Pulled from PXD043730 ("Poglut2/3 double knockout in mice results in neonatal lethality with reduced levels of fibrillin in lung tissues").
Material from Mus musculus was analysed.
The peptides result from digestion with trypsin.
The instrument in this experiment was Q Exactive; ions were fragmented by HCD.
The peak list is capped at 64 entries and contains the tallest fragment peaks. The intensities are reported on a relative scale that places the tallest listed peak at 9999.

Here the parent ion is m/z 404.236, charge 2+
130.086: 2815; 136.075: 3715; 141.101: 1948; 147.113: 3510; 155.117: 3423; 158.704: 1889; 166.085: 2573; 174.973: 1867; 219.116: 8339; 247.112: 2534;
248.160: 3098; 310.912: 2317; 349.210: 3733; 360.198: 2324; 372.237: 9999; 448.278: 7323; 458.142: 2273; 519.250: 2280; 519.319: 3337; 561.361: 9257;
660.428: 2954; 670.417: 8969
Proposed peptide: M(ox)VIVTTK (99%)
Mods: oxidation on M1 | Elemental formula: C35H66N8O11S | Calculated monoisotopic mass: 806.4572 Da | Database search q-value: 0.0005 | Protein match: C-X-C motif chemokine 14 (Cxcl14, Q9WUQ5) | Protein positions: 55-61 | Measured neutral mass: 806.457 Da | Order taken from the database: none
Peak annotations:
  372.237 precursor-CH4SO++
  561.361 y5+
  219.116 a2+
  448.278 y4+
  349.210 y3+
  147.113 y1+
  248.160 y2+
  660.428 y6+
  130.086 y1-NH3+
  247.112 b2+
  360.198 b3+